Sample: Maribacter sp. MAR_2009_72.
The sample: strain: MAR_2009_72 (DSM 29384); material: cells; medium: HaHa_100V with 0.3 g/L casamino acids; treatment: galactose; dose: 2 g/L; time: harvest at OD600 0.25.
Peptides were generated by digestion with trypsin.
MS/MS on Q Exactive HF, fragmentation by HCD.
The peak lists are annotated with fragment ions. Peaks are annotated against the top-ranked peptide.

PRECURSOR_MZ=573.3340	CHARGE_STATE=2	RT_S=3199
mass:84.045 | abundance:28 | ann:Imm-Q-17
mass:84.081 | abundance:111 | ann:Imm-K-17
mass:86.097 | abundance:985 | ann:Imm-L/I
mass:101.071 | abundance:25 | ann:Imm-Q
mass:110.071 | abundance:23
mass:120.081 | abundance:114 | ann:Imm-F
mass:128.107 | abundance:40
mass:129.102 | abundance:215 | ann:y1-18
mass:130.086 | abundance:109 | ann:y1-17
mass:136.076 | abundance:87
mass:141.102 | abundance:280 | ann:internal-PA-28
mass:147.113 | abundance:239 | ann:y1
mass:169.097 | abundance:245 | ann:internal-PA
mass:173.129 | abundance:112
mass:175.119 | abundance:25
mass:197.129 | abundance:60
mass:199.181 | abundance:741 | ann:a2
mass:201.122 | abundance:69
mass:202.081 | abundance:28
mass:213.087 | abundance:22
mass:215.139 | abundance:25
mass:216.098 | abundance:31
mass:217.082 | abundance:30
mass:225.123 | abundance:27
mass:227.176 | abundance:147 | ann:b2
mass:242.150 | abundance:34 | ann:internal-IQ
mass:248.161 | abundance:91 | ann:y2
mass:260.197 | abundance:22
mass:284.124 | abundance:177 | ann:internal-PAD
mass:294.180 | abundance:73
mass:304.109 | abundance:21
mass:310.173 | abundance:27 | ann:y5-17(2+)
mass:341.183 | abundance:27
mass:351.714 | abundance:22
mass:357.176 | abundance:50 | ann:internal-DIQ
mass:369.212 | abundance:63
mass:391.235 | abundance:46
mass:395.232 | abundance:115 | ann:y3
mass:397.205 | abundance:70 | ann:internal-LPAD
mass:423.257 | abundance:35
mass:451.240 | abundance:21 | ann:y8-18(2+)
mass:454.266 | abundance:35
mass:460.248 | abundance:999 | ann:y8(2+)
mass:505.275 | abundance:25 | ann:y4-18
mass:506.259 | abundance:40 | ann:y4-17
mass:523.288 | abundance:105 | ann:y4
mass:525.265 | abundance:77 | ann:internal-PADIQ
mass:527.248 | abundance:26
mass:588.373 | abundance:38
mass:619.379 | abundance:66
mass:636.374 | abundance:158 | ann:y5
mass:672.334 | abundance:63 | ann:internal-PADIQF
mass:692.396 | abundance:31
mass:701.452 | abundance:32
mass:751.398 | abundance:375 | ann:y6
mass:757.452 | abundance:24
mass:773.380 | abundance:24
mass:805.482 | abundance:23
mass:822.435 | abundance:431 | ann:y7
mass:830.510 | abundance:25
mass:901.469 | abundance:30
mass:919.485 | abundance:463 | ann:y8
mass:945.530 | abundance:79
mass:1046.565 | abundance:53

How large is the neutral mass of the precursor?
Using (m/z − 1.00728) × 2, the mass is 1144.653 Da.

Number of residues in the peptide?
Its length is 10 residues.

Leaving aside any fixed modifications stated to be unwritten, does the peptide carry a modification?
No modification to report.

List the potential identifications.
LLPADIQFTK
Estimated confidence: almost certain, 99%